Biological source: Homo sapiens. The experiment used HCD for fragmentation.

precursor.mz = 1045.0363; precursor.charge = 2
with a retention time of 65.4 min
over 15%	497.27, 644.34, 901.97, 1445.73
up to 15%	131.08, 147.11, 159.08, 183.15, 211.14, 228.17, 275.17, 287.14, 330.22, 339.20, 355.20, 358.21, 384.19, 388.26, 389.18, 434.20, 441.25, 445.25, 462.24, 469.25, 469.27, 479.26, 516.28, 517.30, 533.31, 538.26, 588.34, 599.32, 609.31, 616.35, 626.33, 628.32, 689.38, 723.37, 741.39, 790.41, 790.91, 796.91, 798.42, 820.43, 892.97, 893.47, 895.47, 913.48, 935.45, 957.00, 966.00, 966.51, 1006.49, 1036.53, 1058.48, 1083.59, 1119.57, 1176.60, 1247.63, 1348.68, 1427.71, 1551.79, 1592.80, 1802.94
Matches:
1. SAQPLFPTAGLADMTAELQK, probability 99%
Formula: C92H149N23O30S | Organism: Homo sapiens | Neutral mass: 2088.058 Da
What each peak is: 131.08 = a2 | 147.11 = y1 | 159.08 = b2 | 183.15 = int PL-CO | 211.14 = int PL | 275.17 = y2 | 287.14 = b3 | 339.20 = int QPL | 358.21 = int PLF | 384.19 = b4 | 388.26 = y3 | 479.26 = b5-H2O | 497.27 = b5 | 517.30 = y4 | 588.34 = y5 | 616.35 = a6 | 626.33 = b6-H2O | 644.34 = b6 | 689.38 = y6 | 723.37 = y14 2+ | 741.39 = b7 | 796.91 = y15 2+ | 820.43 = y7 | 892.97 = y17-H2O 2+ | 893.47 = y17-NH3 2+ | 895.47 = b9-H2O | 901.97 = y17 2+ | 913.48 = b9 | 935.45 = y8 | 957.00 = y18-H2O 2+ | 966.00 = y18 2+ | 966.51 = y18 2+ isotope | 1006.49 = y9 | 1036.53 = p-NH3 2+ | 1083.59 = b11 | 1119.57 = y10 | 1176.60 = y11 | 1247.63 = y12 | 1348.68 = y13 | 1427.71 = y14-H2O | 1445.73 = y14 | 1592.80 = y15 | 1802.94 = y17